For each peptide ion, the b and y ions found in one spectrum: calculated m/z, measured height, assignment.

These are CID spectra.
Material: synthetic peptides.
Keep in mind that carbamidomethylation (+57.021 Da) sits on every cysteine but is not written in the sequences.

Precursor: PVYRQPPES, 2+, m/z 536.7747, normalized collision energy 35
484.253 [100] b8^2
644.352 [81] b5
429.198 [72] y4
876.421 [72] y7
516.293 [36] b4
741.404 [21] b6
419.732 [20] b7^2
371.206 [15] b6^2
713.358 [15] y6
197.128 [14] b2
332.145 [13] y3
488.248 [10] y8^2
975.489 [7] y8
360.192 [4] b3
438.714 [4] y7^2
557.257 [4] y5
967.500 [4] b8
322.679 [3] b5^2
357.182 [3] y6^2

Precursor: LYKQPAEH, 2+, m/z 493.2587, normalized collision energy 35
453.209 [100] y4
709.363 [87] y6
533.308 [78] b4
415.724 [46] b7^2
436.717 [41] y7^2
277.155 [32] b2
356.156 [32] y3
355.185 [26] y6^2
830.441 [20] b7
156.077 [18] y1
581.268 [15] y5
405.250 [11] b3
285.119 [3] y2
701.398 [3] b6
267.158 [1] b4^2

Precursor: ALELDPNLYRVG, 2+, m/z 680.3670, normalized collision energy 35
818.452 [100] y7
642.851 [53] b11^2
593.317 [46] b10^2
542.282 [45] b5
933.479 [44] y8
494.272 [26] y4
1046.563 [22] y9
866.462 [21] b8
1029.525 [18] b9
588.306 [16] y10^2
314.171 [15] b3
331.209 [15] y3
427.255 [12] b4
644.848 [11] y11^2
607.356 [10] y5
1175.605 [8] y10
1185.626 [8] b10
409.730 [6] y7^2
523.785 [6] y9^2
639.335 [5] b6
721.399 [3] y6
753.378 [3] b7
467.243 [2] y8^2

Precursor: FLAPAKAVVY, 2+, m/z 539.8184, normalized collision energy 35
747.440 [100] y7
818.477 [78] y8
261.160 [69] b2
897.556 [69] b9
332.197 [49] b3
798.487 [38] b8
409.742 [28] y8^2
182.081 [24] y1
449.281 [24] b9^2
281.150 [21] y2
374.224 [14] y7^2
500.287 [7] b5
399.747 [4] b8^2
466.284 [4] y9^2
451.255 [2] y4
650.387 [2] y6
579.350 [1] y5
628.382 [1] b6
699.419 [1] b7

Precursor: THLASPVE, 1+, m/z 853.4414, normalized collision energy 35
510.267 [100] b5
706.388 [64] b7
352.198 [25] b3
423.235 [22] b4
615.335 [19] y6
431.214 [15] y4
344.182 [14] y3
607.320 [5] b6
752.394 [4] y7
502.251 [3] y5
239.114 [2] b2